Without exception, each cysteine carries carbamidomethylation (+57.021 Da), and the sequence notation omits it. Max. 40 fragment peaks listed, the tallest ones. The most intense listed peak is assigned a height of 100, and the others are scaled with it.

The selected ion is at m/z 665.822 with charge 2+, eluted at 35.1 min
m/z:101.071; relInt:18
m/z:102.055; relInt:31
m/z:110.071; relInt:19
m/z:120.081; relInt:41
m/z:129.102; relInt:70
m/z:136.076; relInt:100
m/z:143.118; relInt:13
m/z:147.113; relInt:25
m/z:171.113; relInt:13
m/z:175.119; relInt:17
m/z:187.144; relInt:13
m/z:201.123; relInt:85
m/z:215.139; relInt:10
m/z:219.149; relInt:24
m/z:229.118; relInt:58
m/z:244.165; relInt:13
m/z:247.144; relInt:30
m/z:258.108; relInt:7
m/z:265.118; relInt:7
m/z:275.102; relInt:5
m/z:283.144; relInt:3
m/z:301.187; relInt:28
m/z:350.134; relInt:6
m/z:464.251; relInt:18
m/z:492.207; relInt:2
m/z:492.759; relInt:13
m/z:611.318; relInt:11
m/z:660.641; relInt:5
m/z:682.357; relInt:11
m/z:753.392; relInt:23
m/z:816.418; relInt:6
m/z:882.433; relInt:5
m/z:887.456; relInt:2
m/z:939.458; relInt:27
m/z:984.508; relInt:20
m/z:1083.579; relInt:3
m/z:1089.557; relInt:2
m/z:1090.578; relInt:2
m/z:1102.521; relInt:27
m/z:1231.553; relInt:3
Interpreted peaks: imm. Y (136.08) | a2 (201.12) | y1-18 (129.10) | b2 (229.12) | imm. F (120.08) | imm. E (102.06) | y3 (301.19) | y9 (939.46) | y10 (1102.52) | y1 (147.11) | y7 (753.39) | y4 (464.25) | y2 (244.17) | y6 (682.36) | y5 (611.32) | int(GEA) (258.11) | int(EYG) (350.13) | y8 (882.43) | y11 (1231.55)
Rank 1: VEYGEAAFYGPK (0.99)
PTMs: none
Explained intensity: 72%
Backbone bonds with an ion: 11 of 11
Order not fixed by the main ion series: none

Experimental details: The protease used was trypsin. The peptides were measured on Q Exactive HF.